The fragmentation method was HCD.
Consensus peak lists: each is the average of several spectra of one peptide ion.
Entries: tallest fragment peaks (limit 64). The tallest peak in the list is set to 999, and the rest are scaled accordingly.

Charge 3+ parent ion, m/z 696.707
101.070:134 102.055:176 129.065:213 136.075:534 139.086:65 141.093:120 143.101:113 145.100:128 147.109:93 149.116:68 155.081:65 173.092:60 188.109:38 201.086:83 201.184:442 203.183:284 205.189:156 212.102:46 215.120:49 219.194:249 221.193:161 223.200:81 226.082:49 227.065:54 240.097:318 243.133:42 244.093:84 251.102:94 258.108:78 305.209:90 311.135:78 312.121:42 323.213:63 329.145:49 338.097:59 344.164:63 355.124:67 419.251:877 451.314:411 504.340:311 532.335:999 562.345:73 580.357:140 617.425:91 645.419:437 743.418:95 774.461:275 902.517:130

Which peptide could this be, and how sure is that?
* (+304.21)-NLIEQAEQDYEK(+304.21) [very high]

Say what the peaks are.
| m/z | ion |
|---|---|
| 451.314 | y1 |
| 580.357 | y2 |
| 743.418 | y3 |
| 419.251 | b1 |
| 532.335 | b2 |
| 645.419 | b3 |
| 774.461 | b4 |
| 902.517 | b5 |
| 562.345 | y2-H2O |
| 504.340 | a2 |
| 617.425 | a3 |
| 173.092 | int. AE-CO |
| 201.086 | int. AE |
| 240.097 | int. EQ-H2O |
| 243.133 | int. IE |
| 244.093 | int. QD |
| 258.108 | int. EQ |
| 311.135 | int. EQA-H2O |
| 329.145 | int. EQA |
| 101.070 | Q immonium |
| 102.055 | E immonium |
| 136.075 | Y immonium |
| 305.209 | intact tag |

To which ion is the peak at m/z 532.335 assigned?
m/z 532.335 represents b2, namely the first 2 residues (NL), charge 1+.